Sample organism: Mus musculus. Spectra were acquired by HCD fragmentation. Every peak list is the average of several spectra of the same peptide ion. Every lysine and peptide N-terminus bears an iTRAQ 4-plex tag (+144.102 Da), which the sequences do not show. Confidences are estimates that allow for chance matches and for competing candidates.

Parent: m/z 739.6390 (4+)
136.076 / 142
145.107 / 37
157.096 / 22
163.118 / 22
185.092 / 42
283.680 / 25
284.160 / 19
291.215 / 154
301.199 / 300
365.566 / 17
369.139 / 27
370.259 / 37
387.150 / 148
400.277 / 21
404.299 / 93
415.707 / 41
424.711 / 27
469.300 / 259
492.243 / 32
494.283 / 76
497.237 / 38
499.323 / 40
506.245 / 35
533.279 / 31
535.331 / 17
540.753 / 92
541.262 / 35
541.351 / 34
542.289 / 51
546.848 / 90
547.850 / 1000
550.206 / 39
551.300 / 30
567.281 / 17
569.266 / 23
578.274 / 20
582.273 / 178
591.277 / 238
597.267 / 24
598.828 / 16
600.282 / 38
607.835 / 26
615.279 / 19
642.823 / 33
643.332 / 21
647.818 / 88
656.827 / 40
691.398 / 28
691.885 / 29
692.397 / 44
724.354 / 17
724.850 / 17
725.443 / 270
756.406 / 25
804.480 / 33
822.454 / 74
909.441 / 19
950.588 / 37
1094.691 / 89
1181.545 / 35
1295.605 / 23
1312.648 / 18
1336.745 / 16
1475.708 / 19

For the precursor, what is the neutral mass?
M = (m/z − 1.00728) × 4 = 2954.527 Da.

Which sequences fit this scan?
VRS[+79.9663]PPSYSTLYPSSDPKPSHLK (firm, 98%)

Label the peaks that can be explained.
547.85 (y(7) 2+), 725.44 (y(5)), 469.30 (b(3)-H3PO4), 591.28 (b(9)-H2O 2+), 291.22 (y(1)), 387.15 (int. PSSD), 136.08 (imm Y), 404.30 (y(2)), 540.75 (b(8)-H2O 2+), 1094.69 (y(7)), 647.82 (b(10)-H2O 2+), 494.28 (y(11) 3+), 822.45 (y(12) 2+), 692.40 (y(10) 2+), 185.09 (int. PS), 415.71 (b(6)-H2O 2+), 656.83 (b(10) 2+), 499.32 (y(6) 2+), 497.24 (b(7)-H2O 2+), 600.28 (b(9) 2+), 370.26 (int. PK), 145.11 (whole tag), 506.25 (b(7) 2+), 541.26 (b(8)-H2O 2+ isotope), 1181.55 (b(9)-H2O), 541.35 (y(3)), 804.48 (int. PKPSHL), 551.30 (b(9)-H3PO4 2+), 691.40 (int. PKPSH), 424.71 (b(6) 2+), 607.84 (b(10)-H3PO4 2+), 756.41 (int. PSSDPK), 283.68 (b(4)-H3PO4 2+), 1295.61 (b(10)-NH3), 157.10 (int. PS-CO), 400.28 (b(2)), 1475.71 (b(11)), 1312.65 (b(10)), 365.57 (y(7) 3+), 567.28 (b(3))